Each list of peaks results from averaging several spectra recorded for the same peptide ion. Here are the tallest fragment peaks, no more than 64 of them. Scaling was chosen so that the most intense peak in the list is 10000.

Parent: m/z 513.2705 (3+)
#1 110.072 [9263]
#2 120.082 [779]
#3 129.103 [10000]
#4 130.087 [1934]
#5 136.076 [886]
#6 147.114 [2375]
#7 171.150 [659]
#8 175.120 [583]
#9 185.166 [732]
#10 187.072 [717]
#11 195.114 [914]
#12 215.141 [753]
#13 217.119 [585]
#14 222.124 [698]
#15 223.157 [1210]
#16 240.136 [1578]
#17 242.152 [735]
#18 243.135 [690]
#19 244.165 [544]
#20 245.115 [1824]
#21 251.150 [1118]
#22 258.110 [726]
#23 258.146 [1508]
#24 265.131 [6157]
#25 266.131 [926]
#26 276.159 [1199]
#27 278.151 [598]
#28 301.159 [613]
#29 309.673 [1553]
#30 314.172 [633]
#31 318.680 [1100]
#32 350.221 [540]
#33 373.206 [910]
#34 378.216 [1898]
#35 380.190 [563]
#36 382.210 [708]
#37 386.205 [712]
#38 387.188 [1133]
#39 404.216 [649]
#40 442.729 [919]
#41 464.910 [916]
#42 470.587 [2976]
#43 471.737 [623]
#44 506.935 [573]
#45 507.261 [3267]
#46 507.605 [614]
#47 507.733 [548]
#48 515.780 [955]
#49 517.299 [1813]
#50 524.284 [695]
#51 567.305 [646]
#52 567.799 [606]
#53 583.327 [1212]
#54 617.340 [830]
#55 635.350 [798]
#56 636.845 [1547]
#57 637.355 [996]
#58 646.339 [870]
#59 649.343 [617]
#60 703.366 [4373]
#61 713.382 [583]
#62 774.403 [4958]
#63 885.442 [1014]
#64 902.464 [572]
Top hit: (cam)-AHIEKQAGELQEK
Estimated confidence: 0.55
Other possibilities: AH(cam)IEKQAGELQEK [0.40]
Fragment ions, assuming the first: 110.07 -> immonium H | 129.10 -> y1-H2O | 130.09 -> y1-NH3 | 147.11 -> y1 | 187.07 -> int. GE | 215.14 -> int. IE-CO | 223.16 -> int. HI-CO | 242.15 -> int. LQ | 243.14 -> int. IE | 251.15 -> int. HI | 258.11 -> int. QE | 258.15 -> y2-H2O | 266.13 -> b2 | 276.16 -> y2 | 309.67 -> b5-H2O(2+) | 318.68 -> b5(2+) | 380.19 -> int. HIE | 386.21 -> y3-H2O | 387.19 -> y3-NH3 | 404.22 -> y3 | 442.73 -> y8-H2O(2+) | 470.59 -> y12(3+) | 507.26 -> precursor-H2O(3+) | 507.61 -> precursor-NH3(3+) | 515.78 -> y9(2+) | 517.30 -> y4 | 567.80 -> b10(2+) | 636.85 -> y11(2+) | 637.36 -> y11(2+) M+1 | 646.34 -> y5 | 703.37 -> y6 | 774.40 -> y7 | 885.44 -> y8-NH3 | 902.46 -> y8

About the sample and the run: Sample origin: Escherichia coli. MS2 fragmentation method: HCD.